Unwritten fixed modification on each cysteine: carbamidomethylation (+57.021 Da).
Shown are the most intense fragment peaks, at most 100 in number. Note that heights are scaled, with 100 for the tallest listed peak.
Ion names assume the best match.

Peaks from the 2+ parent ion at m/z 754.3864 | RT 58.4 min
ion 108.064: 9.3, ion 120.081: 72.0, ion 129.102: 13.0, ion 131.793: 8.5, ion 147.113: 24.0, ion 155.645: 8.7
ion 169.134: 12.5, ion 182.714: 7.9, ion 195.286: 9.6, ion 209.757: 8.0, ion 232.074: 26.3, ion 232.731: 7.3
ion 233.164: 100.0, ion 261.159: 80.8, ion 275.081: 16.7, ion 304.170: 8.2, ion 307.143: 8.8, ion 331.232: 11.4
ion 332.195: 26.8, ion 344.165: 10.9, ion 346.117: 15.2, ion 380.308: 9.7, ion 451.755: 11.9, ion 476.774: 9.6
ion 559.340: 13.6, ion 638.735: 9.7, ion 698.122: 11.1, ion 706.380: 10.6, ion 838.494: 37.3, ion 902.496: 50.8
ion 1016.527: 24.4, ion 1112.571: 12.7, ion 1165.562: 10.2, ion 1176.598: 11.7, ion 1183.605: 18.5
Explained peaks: 233.164 a(2), 261.159 b(2), 120.081 immonium F, 902.496 y(8), 332.195 b(3), 232.074 internal-AC, 1016.527 y(9), 147.113 y(1), 1183.605 y(11)-CH4SO, 275.081 internal-CN, 346.117 internal-ACN, 559.340 y(5), 129.102 y(1)-H2O, 1112.571 y(10)-CH4SO, 451.755 y(8)^2, 331.232 y(3), 344.165 internal-PVM[Oxidation], 706.380 y(6)
Putative peptide: FLACNPVM[Oxidation]IDAIK
Probability correct: 0.99
Other possibilities: -
Formula: C67H110N16O19S2 | Monoisotopic mass: 1506.7575 Da | Mass error: +0.5 ppm | Backbone bonds with an ion: 8 of 12 | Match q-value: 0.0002 | Protein match: DNA (cytosine-5)-methyltransferase 3B (Dnmt3b, O88509) | Protein positions: 719-731 | Species: Mus musculus | Observed mass: 1506.758 Da

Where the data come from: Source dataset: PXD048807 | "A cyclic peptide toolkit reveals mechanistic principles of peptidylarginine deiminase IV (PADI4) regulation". Sample source (organism): Mus musculus. Sample details: strain: E14 mouse embryonic stem cells; material: cell lysate; genotype: stable expression of human PADI4; extract: cyclic peptide pull-down. Protein cleavage by trypsin. The fragmentation method was HCD, and the measurements were made on Q Exactive.